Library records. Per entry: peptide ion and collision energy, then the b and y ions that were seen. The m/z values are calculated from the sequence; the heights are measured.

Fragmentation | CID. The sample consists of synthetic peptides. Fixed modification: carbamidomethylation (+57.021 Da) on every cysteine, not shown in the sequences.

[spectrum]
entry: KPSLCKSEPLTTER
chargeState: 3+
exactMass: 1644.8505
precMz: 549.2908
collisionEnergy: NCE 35
* MZ=1420.710|INT=1 (y12)
* MZ=1333.678|INT=1 (y11)
* MZ=1241.656|INT=1 (b11)
* MZ=1220.594|INT=1 (y10)
* MZ=1140.608|INT=1 (b10)
* MZ=1060.563|INT=3 (y9)
* MZ=1027.524|INT=1 (b9)
* MZ=932.468|INT=17 (y8)
* MZ=930.471|INT=19 (b8)
* MZ=845.436|INT=8 (y7)
* MZ=801.429|INT=2 (b7)
* MZ=759.385|INT=99 (y13++)
* MZ=736.377|INT=10 (b13++)
* MZ=716.394|INT=100 (y6)
* MZ=714.397|INT=17 (b6)
* MZ=710.859|INT=23 (y12++)
* MZ=671.855|INT=1 (b12++)
* MZ=667.343|INT=7 (y11++)
* MZ=621.332|INT=4 (b11++)
* MZ=619.341|INT=14 (y5)
* MZ=610.801|INT=5 (y10++)
* MZ=586.302|INT=13 (b5)
* MZ=570.808|INT=6 (b10++)
* MZ=514.266|INT=5 (b9++)
* MZ=426.271|INT=4 (b4)
* MZ=423.222|INT=1 (y7++)
* MZ=405.209|INT=10 (y3)
* MZ=357.702|INT=1 (b6++)
* MZ=313.187|INT=1 (b3)
* MZ=310.174|INT=1 (y5++)
* MZ=304.162|INT=2 (y2)
* MZ=253.632|INT=1 (y4++)
* MZ=226.155|INT=9 (b2)
* MZ=213.639|INT=1 (b4++)
* MZ=203.108|INT=1 (y3++)
* MZ=175.119|INT=4 (y1)
* MZ=157.097|INT=1 (b3++)

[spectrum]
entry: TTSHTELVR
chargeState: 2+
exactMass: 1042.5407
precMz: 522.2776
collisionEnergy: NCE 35
* MZ=942.500|INT=1 (y8)
* MZ=869.436|INT=9 (b8)
* MZ=841.453|INT=49 (y7)
* MZ=770.368|INT=5 (b7)
* MZ=754.421|INT=25 (y6)
* MZ=657.284|INT=6 (b6)
* MZ=617.362|INT=69 (y5)
* MZ=528.241|INT=2 (b5)
* MZ=516.314|INT=20 (y4)
* MZ=471.754|INT=26 (y8++)
* MZ=435.222|INT=1 (b8++)
* MZ=427.194|INT=10 (b4)
* MZ=421.230|INT=100 (y7++)
* MZ=387.271|INT=13 (y3)
* MZ=385.688|INT=1 (b7++)
* MZ=377.714|INT=46 (y6++)
* MZ=329.146|INT=1 (b6++)
* MZ=309.184|INT=1 (y5++)
* MZ=290.135|INT=1 (b3)
* MZ=274.187|INT=4 (y2)
* MZ=214.100|INT=1 (b4++)
* MZ=203.103|INT=6 (b2)
* MZ=175.119|INT=12 (y1)

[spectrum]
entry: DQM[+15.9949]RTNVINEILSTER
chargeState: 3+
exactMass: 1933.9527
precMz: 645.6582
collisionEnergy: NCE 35
* MZ=1544.839|INT=1 (y13)
* MZ=1330.642|INT=1 (b11)
* MZ=1217.558|INT=2 (b10)
* MZ=1173.647|INT=1 (y10)
* MZ=1088.515|INT=3 (b9)
* MZ=1074.579|INT=7 (y9)
* MZ=974.472|INT=20 (b8)
* MZ=961.495|INT=67 (y8)
* MZ=910.470|INT=8 (y15++)
* MZ=880.928|INT=5 (b15++)
* MZ=861.388|INT=38 (b7)
* MZ=847.452|INT=24 (y7)
* MZ=846.441|INT=41 (y14++)
* MZ=816.406|INT=13 (b14++)
* MZ=772.923|INT=6 (y13++)
* MZ=765.883|INT=34 (b13++)
* MZ=762.320|INT=4 (b6)
* MZ=722.367|INT=49 (b12++)
* MZ=718.409|INT=32 (y6)
* MZ=694.873|INT=2 (y12++)
* MZ=665.825|INT=46 (b11++)
* MZ=609.283|INT=88 (b10++)
* MZ=605.325|INT=100 (y5)
* MZ=587.327|INT=16 (y10++)
* MZ=547.229|INT=6 (b4)
* MZ=544.761|INT=15 (b9++)
* MZ=537.793|INT=10 (y9++)
* MZ=492.241|INT=91 (y4)
* MZ=487.740|INT=32 (b8++)
* MZ=481.251|INT=17 (y8++)
* MZ=431.198|INT=32 (b7++)
* MZ=405.209|INT=23 (y3)
* MZ=391.128|INT=1 (b3)
* MZ=381.664|INT=5 (b6++)
* MZ=304.162|INT=6 (y2)
* MZ=303.166|INT=3 (y5++)
* MZ=274.118|INT=1 (b4++)
* MZ=244.093|INT=5 (b2)
* MZ=203.108|INT=1 (y3++)

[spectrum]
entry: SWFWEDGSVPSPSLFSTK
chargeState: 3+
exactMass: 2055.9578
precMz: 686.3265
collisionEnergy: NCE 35
* MZ=1450.706|INT=1 (y14)
* MZ=1375.595|INT=1 (b12)
* MZ=1278.543|INT=1 (b11)
* MZ=1206.636|INT=1 (y12)
* MZ=1094.458|INT=20 (b9)
* MZ=1062.583|INT=1 (y10)
* MZ=995.389|INT=15 (b8)
* MZ=963.515|INT=58 (y9)
* MZ=866.462|INT=5 (y8)
* MZ=851.336|INT=3 (b6)
* MZ=818.896|INT=30 (y15++)
* MZ=779.430|INT=21 (y7)
* MZ=736.309|INT=7 (b5)
* MZ=725.857|INT=6 (y14++)
* MZ=661.335|INT=11 (y13++)
* MZ=607.266|INT=8 (b4)
* MZ=603.822|INT=8 (y12++)
* MZ=595.345|INT=4 (y5)
* MZ=575.311|INT=2 (y11++)
* MZ=531.795|INT=7 (y10++)
* MZ=482.261|INT=100 (y4)
* MZ=421.187|INT=11 (b3)
* MZ=390.219|INT=4 (y7++)
* MZ=335.193|INT=1 (y3)
* MZ=298.176|INT=1 (y5++)
* MZ=274.119|INT=23 (b2)
* MZ=248.160|INT=1 (y2)

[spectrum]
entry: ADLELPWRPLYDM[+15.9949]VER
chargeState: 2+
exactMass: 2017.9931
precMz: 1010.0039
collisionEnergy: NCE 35
* MZ=1844.889|INT=5 (b15)
* MZ=1715.846|INT=1 (b14)
* MZ=1616.778|INT=1 (b13)
* MZ=1477.726|INT=1 (y11)
* MZ=1469.742|INT=35 (b12)
* MZ=1380.673|INT=1 (y10)
* MZ=1354.715|INT=2 (b11)
* MZ=1194.594|INT=1 (y9)
* MZ=1191.652|INT=1 (b10)
* MZ=1078.568|INT=1 (b9)
* MZ=1038.492|INT=4 (y8)
* MZ=981.515|INT=11 (b8)
* MZ=974.485|INT=5 (y15++)
* MZ=941.440|INT=2 (y7)
* MZ=922.948|INT=1 (b15++)
* MZ=916.972|INT=100 (y14++)
* MZ=860.430|INT=1 (y13++)
* MZ=858.427|INT=1 (b14++)
* MZ=828.356|INT=1 (y6)
* MZ=825.414|INT=1 (b7)
* MZ=795.909|INT=29 (y12++)
* MZ=739.366|INT=3 (y11++)
* MZ=735.375|INT=1 (b12++)
* MZ=665.292|INT=1 (y5)
* MZ=639.335|INT=1 (b6)
* MZ=596.330|INT=1 (b10++)
* MZ=550.265|INT=10 (y4)
* MZ=542.282|INT=1 (b5)
* MZ=491.261|INT=1 (b8++)
* MZ=429.198|INT=1 (b4)
* MZ=403.230|INT=1 (y3)
* MZ=304.162|INT=1 (y2)
* MZ=300.155|INT=1 (b3)

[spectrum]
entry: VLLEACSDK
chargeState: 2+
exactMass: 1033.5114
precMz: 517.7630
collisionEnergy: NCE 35
* MZ=935.450|INT=4 (y8)
* MZ=888.413|INT=2 (b8)
* MZ=822.366|INT=100 (y7)
* MZ=773.386|INT=1 (b7)
* MZ=709.282|INT=26 (y6)
* MZ=686.354|INT=2 (b6)
* MZ=580.240|INT=15 (y5)
* MZ=526.324|INT=1 (b5)
* MZ=509.202|INT=9 (y4)
* MZ=468.229|INT=3 (y8++)
* MZ=455.286|INT=7 (b4)
* MZ=411.687|INT=10 (y7++)
* MZ=349.172|INT=2 (y3)
* MZ=326.244|INT=8 (b3)
* MZ=290.623|INT=1 (y5++)
* MZ=262.140|INT=1 (y2)
* MZ=213.160|INT=27 (b2)
* MZ=147.113|INT=1 (y1)